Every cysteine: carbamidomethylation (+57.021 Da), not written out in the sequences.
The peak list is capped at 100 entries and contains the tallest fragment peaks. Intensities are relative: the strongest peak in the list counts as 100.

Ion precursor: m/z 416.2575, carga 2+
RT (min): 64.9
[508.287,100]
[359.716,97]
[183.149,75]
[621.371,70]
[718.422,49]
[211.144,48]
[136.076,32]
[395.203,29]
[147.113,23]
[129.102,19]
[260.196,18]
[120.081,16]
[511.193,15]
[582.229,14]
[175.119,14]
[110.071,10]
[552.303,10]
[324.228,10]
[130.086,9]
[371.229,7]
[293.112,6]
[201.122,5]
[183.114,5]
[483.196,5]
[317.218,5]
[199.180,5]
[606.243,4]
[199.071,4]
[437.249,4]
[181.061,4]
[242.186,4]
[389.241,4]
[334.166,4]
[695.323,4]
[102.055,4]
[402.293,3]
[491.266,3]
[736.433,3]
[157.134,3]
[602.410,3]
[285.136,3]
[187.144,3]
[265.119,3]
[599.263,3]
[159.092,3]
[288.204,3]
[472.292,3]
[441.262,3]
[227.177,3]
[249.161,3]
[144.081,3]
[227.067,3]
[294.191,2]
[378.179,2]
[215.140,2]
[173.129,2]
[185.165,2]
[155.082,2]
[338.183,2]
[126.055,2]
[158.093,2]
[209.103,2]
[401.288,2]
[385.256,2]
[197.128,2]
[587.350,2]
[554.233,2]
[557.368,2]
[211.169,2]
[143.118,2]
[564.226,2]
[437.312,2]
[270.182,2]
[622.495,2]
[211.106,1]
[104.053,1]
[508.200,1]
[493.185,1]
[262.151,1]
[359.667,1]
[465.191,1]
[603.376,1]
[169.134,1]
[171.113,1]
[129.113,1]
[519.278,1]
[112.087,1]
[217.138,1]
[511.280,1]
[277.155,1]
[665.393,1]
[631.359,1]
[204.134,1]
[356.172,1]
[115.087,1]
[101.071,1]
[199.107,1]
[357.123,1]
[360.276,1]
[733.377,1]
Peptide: LPILGYR
Reliability: moderate
Next best: IPIIGYR, very weak
The sequence fits with Ile and with Leu.
Observed mass: 830.500 Da
Fragment assignments, taking the likeliest candidate: y4 = 508.287; y6++ = 359.716; a2 = 183.149; y5 = 621.371; y6 = 718.422; b2 = 211.144; Imm-Y = 136.076; y3 = 395.203; y1 = 175.119; b3 = 324.228; int IL-CO = 199.180; y4-NH3 = 491.266; int IL = 227.177; y3-NH3 = 378.179; y2 = 338.183; y1-NH3 = 158.093; int LG-CO = 143.118; b4 = 437.312; int LG = 171.113; Imm-R = 129.113; Imm-R-NH3 = 112.087

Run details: Pellets and lyophilized supernatants were lysed in SDS/TEAB, reduced with DTT, alkylated with IAA and trypsin-digested on S-Trap columns. 1D nanoLC-MS/MS ran on a 75 cm C18 column with a 140 min gradient on an Orbitrap Exploris 480, top-15 DDA. Protein digestion was performed with trypsin. Which instrument and fragmentation? Orbitrap Exploris 480 and HCD.